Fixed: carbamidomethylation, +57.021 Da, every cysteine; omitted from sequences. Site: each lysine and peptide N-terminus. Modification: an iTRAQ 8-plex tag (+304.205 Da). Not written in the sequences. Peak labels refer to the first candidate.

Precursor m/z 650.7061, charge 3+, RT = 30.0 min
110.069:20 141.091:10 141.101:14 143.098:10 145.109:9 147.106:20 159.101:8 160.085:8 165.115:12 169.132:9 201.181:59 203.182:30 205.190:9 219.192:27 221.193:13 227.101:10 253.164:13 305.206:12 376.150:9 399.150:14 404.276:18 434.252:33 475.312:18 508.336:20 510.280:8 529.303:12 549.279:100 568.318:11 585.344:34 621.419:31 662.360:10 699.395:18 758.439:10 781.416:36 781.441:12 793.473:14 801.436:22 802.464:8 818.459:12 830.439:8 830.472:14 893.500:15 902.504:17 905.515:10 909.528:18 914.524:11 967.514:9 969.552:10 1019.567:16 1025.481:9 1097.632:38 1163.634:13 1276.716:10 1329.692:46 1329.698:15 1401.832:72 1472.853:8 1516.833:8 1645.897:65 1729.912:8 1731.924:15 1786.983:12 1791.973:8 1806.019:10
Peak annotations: 508.336 = y2 +GK, 621.419 = y3 +L, 793.473 = y5 +GD, 1019.567 = y7 +PE, 510.280 = y7(2+), 1401.832 = y10 +LRL, 1516.833 = y11 +D, 434.252 = b1 +E, 549.279 = b2 +D, 662.360 = b3 +L, 818.459 = b4 +R, 1329.698 = b9, 801.436 = b4-17, 914.524 = b5-17, 399.150 = internal PEGD
Best hit: EDLRLPEGDLGK [firm]
Intensity explained: 32% | Cleavages seen: 8 of 11 | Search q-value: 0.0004 | From protein: Eukaryotic translation initiation factor 5A-1 (Eif5a, P63242) | Location: 110-121 | Protein's organism: Mus musculus | Measured neutral mass: 1949.096 Da

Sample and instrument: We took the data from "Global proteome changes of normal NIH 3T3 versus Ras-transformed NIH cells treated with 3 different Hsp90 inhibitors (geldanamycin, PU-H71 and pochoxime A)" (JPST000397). Biological source: Mus musculus. Conditions of this sample: material: cultured fibroblast cells; time: 24 h treatment; medium: DMEM with 10% fetal bovine serum; mixed in run: normal NIH-3T3 and Ras-transformed NIH-3T3 cells treated with vehicle (DMSO), geldanamycin, PU-H71 or pochoxime A. The protein sample was treated with trypsin for digestion. The experiment used TripleTOF 5600 as its mass spectrometer.